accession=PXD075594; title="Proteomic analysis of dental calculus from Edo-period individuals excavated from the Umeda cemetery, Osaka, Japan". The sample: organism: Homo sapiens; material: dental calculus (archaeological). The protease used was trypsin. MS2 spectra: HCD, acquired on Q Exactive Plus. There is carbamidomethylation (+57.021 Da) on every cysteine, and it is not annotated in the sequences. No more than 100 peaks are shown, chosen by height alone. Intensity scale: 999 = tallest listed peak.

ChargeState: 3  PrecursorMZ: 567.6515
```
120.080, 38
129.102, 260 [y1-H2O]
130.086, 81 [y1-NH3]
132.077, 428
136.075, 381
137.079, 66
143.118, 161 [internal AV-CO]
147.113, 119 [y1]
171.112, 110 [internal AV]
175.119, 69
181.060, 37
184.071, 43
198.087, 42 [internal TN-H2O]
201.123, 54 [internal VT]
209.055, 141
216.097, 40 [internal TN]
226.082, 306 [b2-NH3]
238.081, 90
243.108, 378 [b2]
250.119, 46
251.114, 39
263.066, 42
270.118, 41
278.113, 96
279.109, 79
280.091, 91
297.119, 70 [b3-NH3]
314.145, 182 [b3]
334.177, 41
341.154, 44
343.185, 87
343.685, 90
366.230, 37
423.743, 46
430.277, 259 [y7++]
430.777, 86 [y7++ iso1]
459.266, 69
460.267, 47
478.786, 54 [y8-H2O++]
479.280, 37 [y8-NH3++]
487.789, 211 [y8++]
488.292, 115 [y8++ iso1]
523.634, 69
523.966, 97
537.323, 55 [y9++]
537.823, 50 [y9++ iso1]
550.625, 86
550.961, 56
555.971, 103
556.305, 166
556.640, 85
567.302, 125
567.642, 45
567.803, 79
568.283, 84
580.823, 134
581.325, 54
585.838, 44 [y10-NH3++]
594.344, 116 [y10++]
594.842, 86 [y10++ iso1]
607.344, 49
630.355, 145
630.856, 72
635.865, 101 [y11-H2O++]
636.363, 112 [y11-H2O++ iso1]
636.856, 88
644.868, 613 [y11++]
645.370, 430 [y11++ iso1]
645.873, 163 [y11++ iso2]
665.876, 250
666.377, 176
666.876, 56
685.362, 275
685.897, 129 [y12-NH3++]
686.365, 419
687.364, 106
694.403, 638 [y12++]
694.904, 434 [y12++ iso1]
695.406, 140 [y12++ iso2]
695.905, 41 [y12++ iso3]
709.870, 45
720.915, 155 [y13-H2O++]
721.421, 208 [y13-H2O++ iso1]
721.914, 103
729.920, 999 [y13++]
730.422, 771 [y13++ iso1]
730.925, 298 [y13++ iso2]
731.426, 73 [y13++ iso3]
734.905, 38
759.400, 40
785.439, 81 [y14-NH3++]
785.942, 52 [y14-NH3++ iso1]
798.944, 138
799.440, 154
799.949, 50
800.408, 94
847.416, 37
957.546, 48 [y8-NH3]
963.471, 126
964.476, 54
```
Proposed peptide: NQAVTNVDRTIRSVK
Confidence: very high, 99%
Elemental formula: C70H125N25O24; Mass error: -0.2 ppm; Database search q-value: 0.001; Neutral mass: 1699.933 Da